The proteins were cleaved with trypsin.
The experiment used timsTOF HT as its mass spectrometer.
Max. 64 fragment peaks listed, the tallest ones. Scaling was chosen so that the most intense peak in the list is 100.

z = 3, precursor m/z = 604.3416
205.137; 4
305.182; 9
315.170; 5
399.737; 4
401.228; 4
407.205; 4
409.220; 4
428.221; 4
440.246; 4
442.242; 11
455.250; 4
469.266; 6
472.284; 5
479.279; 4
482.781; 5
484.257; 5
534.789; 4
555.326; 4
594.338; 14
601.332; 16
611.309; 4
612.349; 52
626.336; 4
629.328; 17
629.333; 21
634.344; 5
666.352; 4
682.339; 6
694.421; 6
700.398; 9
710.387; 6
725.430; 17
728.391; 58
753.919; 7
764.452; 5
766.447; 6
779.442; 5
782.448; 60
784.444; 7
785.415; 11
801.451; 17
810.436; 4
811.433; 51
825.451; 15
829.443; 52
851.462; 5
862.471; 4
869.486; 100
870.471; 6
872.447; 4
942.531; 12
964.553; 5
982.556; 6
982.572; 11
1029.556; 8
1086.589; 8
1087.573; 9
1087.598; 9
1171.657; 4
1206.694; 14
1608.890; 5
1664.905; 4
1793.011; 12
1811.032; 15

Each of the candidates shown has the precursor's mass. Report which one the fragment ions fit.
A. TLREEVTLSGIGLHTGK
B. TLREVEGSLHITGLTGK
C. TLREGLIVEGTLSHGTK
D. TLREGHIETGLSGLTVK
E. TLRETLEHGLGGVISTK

Answer: A (TLREEVTLSGIGLHTGK). How many b and y ions does each candidate match? 17 for A, 6 for B, 4 for C, 1 for D and 2 for E.

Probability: 0.99
Fragment matches: 305.18 -> y3 +TGK, 442.24 -> y4 +H, 555.33 -> y5 +L, 612.35 -> y6 +G, 725.43 -> y7 +I, 782.45 -> y8 +G, 869.49 -> y9 +S, 982.57 -> y10 +L, 629.33 -> b5, 315.17 -> b5(2+), 728.39 -> b6 +V, 829.44 -> b7 +T, 942.53 -> b8 +L, 1029.56 -> b9 +S, 1086.59 -> b10 +G, 753.92 -> b14(2+), 1664.91 -> b16 +TG, 594.34 -> y6-H2O, 764.45 -> y8-H2O, 851.46 -> y9-H2O, 964.55 -> y10-H2O, 482.78 -> y10-H2O(2+), 611.31 -> b5-H2O, 710.39 -> b6-H2O, 811.43 -> b7-H2O, 534.79 -> b10-H2O(2+), 601.33 -> a5, 700.40 -> a6, 801.45 -> a7, 409.22 -> internal-GLHT, 1087.60 -> b10 M+1